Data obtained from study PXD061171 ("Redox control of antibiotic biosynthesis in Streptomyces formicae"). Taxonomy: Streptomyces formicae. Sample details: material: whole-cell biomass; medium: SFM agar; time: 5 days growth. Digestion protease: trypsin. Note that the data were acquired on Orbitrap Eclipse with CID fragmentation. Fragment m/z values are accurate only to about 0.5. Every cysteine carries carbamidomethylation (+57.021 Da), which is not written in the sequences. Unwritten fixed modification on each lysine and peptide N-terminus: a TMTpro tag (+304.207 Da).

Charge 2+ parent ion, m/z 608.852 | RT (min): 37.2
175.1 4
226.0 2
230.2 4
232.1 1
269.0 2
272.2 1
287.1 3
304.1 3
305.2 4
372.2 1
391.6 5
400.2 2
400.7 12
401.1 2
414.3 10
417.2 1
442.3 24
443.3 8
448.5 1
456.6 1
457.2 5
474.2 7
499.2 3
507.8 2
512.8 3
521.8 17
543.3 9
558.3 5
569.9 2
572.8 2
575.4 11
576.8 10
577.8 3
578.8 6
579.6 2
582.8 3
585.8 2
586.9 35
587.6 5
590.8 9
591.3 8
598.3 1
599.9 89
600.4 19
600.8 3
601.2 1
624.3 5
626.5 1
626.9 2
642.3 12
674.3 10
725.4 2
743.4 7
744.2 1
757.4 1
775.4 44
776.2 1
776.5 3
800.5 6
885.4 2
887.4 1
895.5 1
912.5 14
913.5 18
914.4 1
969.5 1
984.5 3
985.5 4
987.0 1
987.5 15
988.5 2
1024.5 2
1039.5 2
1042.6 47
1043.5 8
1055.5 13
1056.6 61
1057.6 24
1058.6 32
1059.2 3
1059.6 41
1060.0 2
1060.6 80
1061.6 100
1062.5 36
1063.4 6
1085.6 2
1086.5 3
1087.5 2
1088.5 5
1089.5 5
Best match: HTVTGIER, probability 0.99
Modifications: only the fixed ones | Chemical formula: C46[13C]7H90N14[15N]2O16 | Calculated mass: 1215.6896 Da | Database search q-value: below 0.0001 | Protein match: Dimethylglycine oxidase (KY5_1140, A0A291Q3R3) | Measured neutral mass: 1215.689 Da
Peaks accounted for:
175.1: y_1
287.1: y_2-NH3
304.1: y_2
400.7: b_5(2+)
414.3: a_1
417.2: y_3
442.3: b_1
443.3: b_1+i
457.2: y_4-NH3
474.2: y_4
521.8: b_7(2+)
543.3: b_2
558.3: y_5-NH3
575.4: y_5
599.9: p-H2O(2+)
624.3: b_3-H2O
642.3: b_3
674.3: y_6
725.4: b_4-H2O
743.4: b_4
775.4: y_7
800.5: b_5
913.5: b_6
914.4: b_6+i
1024.5: b_7-H2O
1042.6: b_7
1043.5: b_7+i